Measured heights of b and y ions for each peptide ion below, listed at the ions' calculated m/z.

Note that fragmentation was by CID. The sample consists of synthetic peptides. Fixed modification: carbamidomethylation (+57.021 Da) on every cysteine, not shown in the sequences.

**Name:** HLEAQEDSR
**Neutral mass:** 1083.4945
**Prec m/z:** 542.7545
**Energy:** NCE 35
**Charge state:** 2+
# Ion m/z	I(rel)	Ion
175.119	479	y1
226.119	181	b4++
251.150	147	b2
262.151	749	y2
290.148	119	b5++
353.162	228	y6++
377.178	1317	y3
380.193	276	b3
417.683	499	y7++
451.230	335	b4
474.225	3538	y8++
506.221	1005	y4
579.289	194	b5
634.279	219	y5
705.316	273	y6
708.331	10000	b6
823.358	1074	b7
834.359	312	y7
910.390	229	b8
947.443	48	y8

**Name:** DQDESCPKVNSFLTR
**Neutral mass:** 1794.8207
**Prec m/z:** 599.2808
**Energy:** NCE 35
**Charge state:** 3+
# Ion m/z	I(rel)	Ion
175.119	72	y1
195.129	18	y3++
244.093	729	b2
276.167	76	y2
312.179	65	y5++
359.120	257	b3
369.201	113	y6++
389.251	229	y3
418.735	67	y7++
480.690	101	b8++
488.162	299	b4
530.224	198	b9++
531.309	814	y9++
536.319	370	y4
575.194	341	b5
611.324	637	y10++
623.351	356	y5
630.762	139	b11++
654.840	2158	y11++
704.296	176	b12++
719.361	1777	y12++
735.225	254	b6
737.394	352	y6
760.838	105	b13++
776.875	10000	y13++
811.362	121	b14++
832.278	207	b7
836.462	147	y7
840.904	65	y14++
960.373	36	b8
964.557	17	y8
1059.441	28	b9
1061.610	33	y9
1173.484	1	b10

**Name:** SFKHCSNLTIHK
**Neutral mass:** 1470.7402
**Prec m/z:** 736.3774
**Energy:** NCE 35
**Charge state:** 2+
# Ion m/z	I(rel)	Ion
235.108	215	b2
284.172	1580	y2
363.203	869	b3
363.219	869	y6++
374.166	15	b6++
397.256	625	y3
431.187	147	b7++
486.750	258	y8++
498.303	1368	y4
500.262	670	b4
538.253	252	b9++
555.280	3999	y9++
594.795	449	b10++
611.388	832	y5
619.327	4519	y10++
660.292	1641	b5
663.325	10000	b11++
692.861	865	y11++
725.430	672	y6
747.324	267	b6
812.462	1945	y7
861.367	514	b7
972.493	6479	y8
974.451	1649	b8
1075.499	976	b9
1109.552	8691	y9
1188.583	4629	b10
1237.647	210	y10
1325.642	696	b11

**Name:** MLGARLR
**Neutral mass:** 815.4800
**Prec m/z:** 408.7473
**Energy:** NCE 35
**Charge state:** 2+
# Ion m/z	I(rel)	Ion
175.119	5278	y1
245.132	3293	b2
258.174	507	y4++
286.685	3872	y5++
288.203	2285	y2
302.153	1257	b3
343.227	6470	y6++
373.190	451	b4
444.304	620	y3
515.341	457	y4
529.292	3882	b5
572.363	10000	y5
642.376	3967	b6
685.447	1780	y6

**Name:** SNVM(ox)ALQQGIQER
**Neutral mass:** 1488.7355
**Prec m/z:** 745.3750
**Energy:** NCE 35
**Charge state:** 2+
# Ion m/z	I(rel)	Ion
301.151	717	b3
304.162	2330	y2
429.725	117	y7++
432.220	10000	y3
448.186	1648	b4
486.267	199	y8++
519.223	1899	b5
545.304	1373	y4
595.303	2286	y10++
602.326	9331	y5
632.307	5259	b6
644.838	5542	y11++
730.384	8110	y6
760.366	2167	b7
858.443	9736	y7
888.424	5078	b8
945.446	1331	b9
971.527	4150	y8
1042.564	5107	y9
1058.530	7202	b10
1186.589	2522	b11
1189.599	2086	y10
1288.668	78	y11
1315.631	1774	b12

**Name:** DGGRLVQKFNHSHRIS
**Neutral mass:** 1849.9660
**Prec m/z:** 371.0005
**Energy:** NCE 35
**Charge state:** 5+
# Ion m/z	I(rel)	Ion
106.050	17	y1
110.071	70	imm. H
171.436	58	y4+++
173.056	651	b2
188.121	37	y3++
193.593	35	b4++
219.134	111	y2
230.077	53	b3
246.133	264	y6+++
256.651	390	y4++
284.147	142	y7+++
285.500	20	b8+++
300.167	1913	y5++
334.522	250	b9+++
363.698	48	b7++
368.696	37	y6++
375.235	375	y3
386.178	206	b4
418.555	10000	y10+++
425.718	676	y7++
427.746	361	b8++
447.234	318	b12+++
451.578	6172	y11+++
489.272	938	y12+++
499.252	1208	y8++
499.262	1208	b5
501.280	183	b9++
512.294	854	y4
541.306	166	y13+++
558.301	69	b10++
560.313	52	y14+++
563.299	1091	y9++
579.320	17	y15+++
598.331	65	b6
599.326	352	y5
627.329	183	y10++
670.347	4	b12++
676.863	4	y11++
726.389	89	b7
736.385	17	y6
811.455	4	y13++
850.428	6	y7

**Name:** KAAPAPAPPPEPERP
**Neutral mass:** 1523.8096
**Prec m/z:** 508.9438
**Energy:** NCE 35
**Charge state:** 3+
# Ion m/z	I(rel)	Ion
200.139	24	b2
201.111	26	y3++
220.137	3	b5++
249.637	219	y4++
268.663	406	b6++
271.176	59	b3
272.172	61	y2
304.182	255	b7++
314.158	27	y5++
352.708	1214	b8++
362.685	87	y6++
368.229	107	b4
401.214	1248	y3
401.235	1248	b9++
411.211	1288	y7++
439.266	544	b5
449.761	156	b10++
459.738	10000	y8++
495.256	312	y9++
498.267	552	y4
514.282	23	b11++
536.319	93	b6
543.783	414	y10++
562.809	58	b12++
579.301	41	y11++
607.356	6504	b7
627.310	120	y5
627.330	120	b13++
627.828	359	y12++
663.346	115	y13++
698.865	320	y14++
704.409	626	b8
705.380	480	b14++
724.362	1240	y6
801.462	63	b9
821.415	1181	y7
898.515	9	b10
918.468	353	y8
1027.557	49	b11
1124.610	2	b12

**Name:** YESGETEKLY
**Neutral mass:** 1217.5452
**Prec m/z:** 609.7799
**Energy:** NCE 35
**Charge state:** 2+
# Ion m/z	I(rel)	Ion
182.081	1436	y1
293.113	4238	b2
295.165	1471	y2
380.145	767	b3
420.211	61	y7++
423.260	1127	y3
437.167	240	b4
462.701	618	b8++
463.727	240	y8++
519.243	5020	b9++
528.248	448	y9++
552.303	705	y4
566.209	947	b5
653.350	2097	y5
667.257	295	b6
782.393	451	y6
796.300	983	b7
839.415	1354	y7
924.395	2908	b8
926.447	10000	y8
1037.479	7358	b9
1055.489	390	y9